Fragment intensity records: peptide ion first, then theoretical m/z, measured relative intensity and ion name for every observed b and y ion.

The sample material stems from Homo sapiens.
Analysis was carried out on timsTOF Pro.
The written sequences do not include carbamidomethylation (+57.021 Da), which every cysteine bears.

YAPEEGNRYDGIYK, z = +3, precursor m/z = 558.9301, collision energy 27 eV
m/z 310.1761 rel 35 id y2
m/z 423.2602 rel 43 id y3
m/z 480.2816 rel 13 id y4
m/z 540.7409 rel 36 id b9++
m/z 543.2723 rel 48 id y9++
m/z 595.3086 rel 17 id y5
m/z 607.7936 rel 57 id y10++
m/z 647.2672 rel 11 id b6
m/z 672.3149 rel 40 id y11++
m/z 683.3071 rel 12 id b12++
m/z 720.8413 rel 100 id y12++
m/z 756.3599 rel 28 id y13++
m/z 1080.4745 rel 22 id b9
m/z 1085.5375 rel 22 id y9

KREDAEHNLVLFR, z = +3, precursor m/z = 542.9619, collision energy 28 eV
m/z 265.1401 rel 22 id b4++
m/z 322.1874 rel 11 id y2
m/z 365.1799 rel 23 id b6++
m/z 414.2459 rel 8 id b3
m/z 433.7094 rel 79 id b7++
m/z 435.2714 rel 82 id y3
m/z 449.7665 rel 20 id y7++
m/z 490.7309 rel 71 id b8++
m/z 514.2878 rel 23 id y8++
m/z 529.2729 rel 56 id b4
m/z 534.3398 rel 87 id y4
m/z 547.2729 rel 48 id b9++
m/z 549.8063 rel 59 id y9++
m/z 596.8071 rel 33 id b10++
m/z 600.3100 rel 17 id b5
m/z 607.3198 rel 20 id y10++
m/z 647.4239 rel 94 id y5
m/z 653.3491 rel 13 id b11++
m/z 671.8411 rel 29 id y11++
m/z 729.3526 rel 37 id b6
m/z 749.8917 rel 17 id y12++
m/z 761.4669 rel 100 id y6
m/z 866.4115 rel 14 id b7
m/z 898.5258 rel 20 id y7
m/z 1098.6055 rel 9 id y9

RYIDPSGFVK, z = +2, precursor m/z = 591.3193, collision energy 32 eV
m/z 246.1812 rel 20 id y2
m/z 393.2496 rel 11 id y3
m/z 433.2558 rel 7 id b3
m/z 450.2711 rel 12 id y4
m/z 537.3031 rel 7 id y5
m/z 548.2827 rel 100 id b4
m/z 634.3559 rel 43 id y6
m/z 645.3355 rel 12 id b5
m/z 732.3675 rel 10 id b6
m/z 749.3828 rel 5 id y7
m/z 789.3890 rel 22 id b7
m/z 862.4669 rel 11 id y8
m/z 936.4574 rel 28 id b8
m/z 1035.5258 rel 12 id b9

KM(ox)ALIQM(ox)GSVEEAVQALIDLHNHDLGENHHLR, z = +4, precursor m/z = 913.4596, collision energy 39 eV
m/z 276.1376 rel 49 id b2
m/z 288.2030 rel 33 id y2
m/z 424.7221 rel 28 id b7++
m/z 425.2619 rel 6 id y3
m/z 453.2328 rel 49 id b8++
m/z 460.2588 rel 59 id b4
m/z 488.2596 rel 41 id y8++
m/z 496.7488 rel 43 id b9++
m/z 545.7731 rel 52 id y9++
m/z 546.2830 rel 21 id b10++
m/z 562.3209 rel 29 id y4
m/z 573.3429 rel 59 id b5
m/z 610.8043 rel 66 id b11++
m/z 671.3240 rel 45 id y11++
m/z 675.3256 rel 100 id b12++
m/z 676.3638 rel 28 id y5
m/z 701.4015 rel 45 id b6
m/z 710.8442 rel 52 id b13++
m/z 739.8535 rel 42 id y12++
m/z 760.3784 rel 45 id b14++
m/z 796.3954 rel 7 id y13++
m/z 805.4064 rel 7 id y6
m/z 824.4077 rel 40 id b15++
m/z 848.4369 rel 20 id b7
m/z 853.9089 rel 41 id y14++
m/z 859.9262 rel 29 id b16++
m/z 862.4278 rel 14 id y7
m/z 905.4583 rel 31 id b8
m/z 910.4510 rel 36 id y15++
m/z 916.4683 rel 36 id b17++
m/z 966.9930 rel 42 id y16++
m/z 992.4904 rel 25 id b9
m/z 1002.5115 rel 60 id y17++
m/z 1066.5409 rel 67 id y18++
m/z 1090.5388 rel 22 id y9
m/z 1091.5587 rel 7 id b10
m/z 1116.0751 rel 37 id y19++
m/z 1151.5936 rel 21 id y20++
m/z 1216.1149 rel 18 id y21++
m/z 1220.6013 rel 28 id b11
m/z 1227.5978 rel 18 id y10
m/z 1280.6362 rel 26 id y22++
m/z 1281.1461 rel 44 id b23++
m/z 1330.1704 rel 26 id y23++
m/z 1338.6597 rel 40 id b24++
m/z 1373.6864 rel 34 id y24++
m/z 1395.2017 rel 20 id b25++
m/z 1402.1971 rel 14 id y25++

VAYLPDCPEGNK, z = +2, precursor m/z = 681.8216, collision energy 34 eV
m/z 334.1761 rel 53 id b3
m/z 447.2198 rel 34 id y4
m/z 447.2602 rel 16 id b4
m/z 544.2725 rel 30 id y5
m/z 544.3130 rel 13 id b5
m/z 659.3399 rel 17 id b6
m/z 704.3032 rel 39 id y6
m/z 819.3301 rel 22 id y7
m/z 916.3829 rel 100 id y8
m/z 916.4233 rel 39 id b8
m/z 1029.4669 rel 22 id y9
m/z 1192.5303 rel 24 id y10
m/z 1263.5674 rel 17 id y11

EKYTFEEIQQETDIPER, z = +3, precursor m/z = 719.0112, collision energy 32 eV
m/z 401.2143 rel 52 id y3
m/z 421.2082 rel 57 id b3
m/z 464.2083 rel 36 id b7++
m/z 494.2407 rel 70 id y8++
m/z 514.2984 rel 50 id y4
m/z 522.2559 rel 43 id b4
m/z 558.2700 rel 45 id y9++
m/z 584.7797 rel 39 id b9++
m/z 629.3253 rel 100 id y5
m/z 648.8090 rel 62 id b10++
m/z 669.3243 rel 9 id b5
m/z 679.3333 rel 40 id y11++
m/z 713.3303 rel 18 id b11++
m/z 730.3730 rel 85 id y6
m/z 798.3668 rel 18 id b6
m/z 821.3676 rel 46 id b13++
m/z 859.4156 rel 65 id y7
m/z 877.9096 rel 35 id b14++
m/z 926.4360 rel 16 id b15++
m/z 927.4094 rel 38 id b7
m/z 987.4742 rel 94 id y8
m/z 1040.4935 rel 18 id b8
m/z 1115.5327 rel 36 id y9
m/z 1168.5521 rel 39 id b9
m/z 1228.6168 rel 8 id y10

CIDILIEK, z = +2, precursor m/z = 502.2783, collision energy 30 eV
m/z 274.1220 rel 34 id b2
m/z 276.1554 rel 42 id y2
m/z 389.1489 rel 84 id b3
m/z 389.2395 rel 50 id y3
m/z 502.2330 rel 35 id b4
m/z 502.3235 rel 62 id y4
m/z 615.3171 rel 44 id b5
m/z 615.4076 rel 34 id y5
m/z 728.4011 rel 29 id b6
m/z 730.4345 rel 100 id y6
m/z 843.5186 rel 59 id y7

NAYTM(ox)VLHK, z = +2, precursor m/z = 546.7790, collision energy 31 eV
m/z 284.1717 rel 100 id y2
m/z 349.1506 rel 50 id b3
m/z 397.2558 rel 71 id y3
m/z 496.3242 rel 88 id y4
m/z 597.2337 rel 30 id b5
m/z 643.3596 rel 79 id y5
m/z 696.3021 rel 35 id b6
m/z 744.4073 rel 84 id y6
m/z 809.3862 rel 25 id b7
m/z 907.4706 rel 57 id y7
m/z 946.4451 rel 62 id b8
m/z 978.5077 rel 40 id y8

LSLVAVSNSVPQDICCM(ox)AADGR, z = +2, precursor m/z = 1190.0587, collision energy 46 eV
m/z 314.2074 rel 14 id b3
m/z 347.1674 rel 64 id y3
m/z 418.2045 rel 31 id y4
m/z 484.3130 rel 66 id b5
m/z 489.2416 rel 82 id y5
m/z 583.3813 rel 100 id b6
m/z 636.2770 rel 61 id y6
m/z 670.4134 rel 40 id b7
m/z 796.3076 rel 34 id y7
m/z 871.4883 rel 68 id b9
m/z 956.3383 rel 78 id y8
m/z 970.5568 rel 65 id b10
m/z 1069.4224 rel 66 id y9
m/z 1195.6681 rel 81 id b12
m/z 1409.5607 rel 42 id y12
m/z 1508.6290 rel 30 id y13

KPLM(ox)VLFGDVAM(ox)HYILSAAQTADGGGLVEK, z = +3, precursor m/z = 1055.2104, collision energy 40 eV
m/z 276.1554 rel 62 id y2
m/z 375.2238 rel 55 id y3
m/z 486.2745 rel 33 id b4
m/z 545.3293 rel 39 id y5
m/z 698.4269 rel 44 id b6
m/z 736.3754 rel 65 id b13++
m/z 817.9071 rel 27 id b14++
m/z 930.9911 rel 68 id b16++
m/z 946.4840 rel 100 id y10
m/z 1416.7329 rel 55 id y15

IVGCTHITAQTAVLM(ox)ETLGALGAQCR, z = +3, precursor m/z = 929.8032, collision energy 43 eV
m/z 335.1496 rel 44 id y2
m/z 463.2082 rel 24 id y3
m/z 523.7742 rel 30 id y10++
m/z 534.2453 rel 53 id y4
m/z 591.2668 rel 55 id y5
m/z 591.8004 rel 47 id b11++
m/z 627.3190 rel 67 id b12++
m/z 704.3508 rel 70 id y6
m/z 767.8895 rel 12 id y14++
m/z 806.9129 rel 100 id b15++
m/z 832.4094 rel 71 id y8
m/z 882.4502 rel 27 id b8
m/z 945.4935 rel 29 id y9
m/z 1046.5411 rel 37 id y10
m/z 1175.5837 rel 50 id y11
m/z 1322.6191 rel 37 id y12
m/z 1352.6991 rel 65 id b13
m/z 1435.7032 rel 46 id y13